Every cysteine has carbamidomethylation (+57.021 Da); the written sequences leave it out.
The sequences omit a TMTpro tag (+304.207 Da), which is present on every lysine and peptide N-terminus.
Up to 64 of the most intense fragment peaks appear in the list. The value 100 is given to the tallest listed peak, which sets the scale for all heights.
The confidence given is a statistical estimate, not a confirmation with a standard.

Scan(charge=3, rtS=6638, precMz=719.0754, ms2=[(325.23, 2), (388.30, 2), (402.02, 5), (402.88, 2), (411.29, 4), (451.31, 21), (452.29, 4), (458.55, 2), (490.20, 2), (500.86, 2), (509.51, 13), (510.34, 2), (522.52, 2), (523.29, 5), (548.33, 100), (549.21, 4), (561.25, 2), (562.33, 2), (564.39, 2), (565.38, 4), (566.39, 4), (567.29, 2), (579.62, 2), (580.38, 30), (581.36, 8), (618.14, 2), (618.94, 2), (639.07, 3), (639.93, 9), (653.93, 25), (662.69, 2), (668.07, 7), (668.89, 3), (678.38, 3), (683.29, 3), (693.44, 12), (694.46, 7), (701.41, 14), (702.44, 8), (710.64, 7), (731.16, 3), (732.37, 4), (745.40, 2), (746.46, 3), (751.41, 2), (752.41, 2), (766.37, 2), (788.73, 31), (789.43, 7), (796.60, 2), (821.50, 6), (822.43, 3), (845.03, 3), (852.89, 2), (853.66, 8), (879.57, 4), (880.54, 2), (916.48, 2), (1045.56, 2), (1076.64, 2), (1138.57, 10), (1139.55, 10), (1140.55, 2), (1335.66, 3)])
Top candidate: FIWQSGDPVQLEK
Reliability: firm
Mods: only the fixed ones
Mass error: +3.4 ppm
Intensity explained: 58%
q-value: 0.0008
Measured neutral mass: 2154.204 Da
Explained peaks: 411.29 -> y4^2+ | 451.31 -> y1 | 509.51 -> y6^2+ | 548.33 -> b2-17 | 549.21 -> b2-17 iso1 | 565.38 -> b2 | 580.38 -> y2 | 581.36 -> y2 iso1 | 639.07 -> y9^2+ | 693.44 -> y3 | 694.46 -> y3 iso1 | 751.41 -> b3 | 788.73 -> b11^2+ | 821.50 -> y4 | 822.43 -> y4 iso1 | 879.57 -> b4 | 880.54 -> b4 iso1 | 1138.57 -> b7

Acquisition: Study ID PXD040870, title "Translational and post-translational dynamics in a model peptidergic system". The biological material was derived from Rattus norvegicus. Recorded for this sample: strain: Sprague Dawley; material: supraoptic nucleus (neuronal cell bodies); group: treatments mixed within TMT plex: control and 48 h water deprivation; fraction: 13. Enzyme used for proteolysis: trypsin. MS2 spectra: CID, acquired on Orbitrap Fusion Lumos. Fragment tolerance: 0.5 m/z.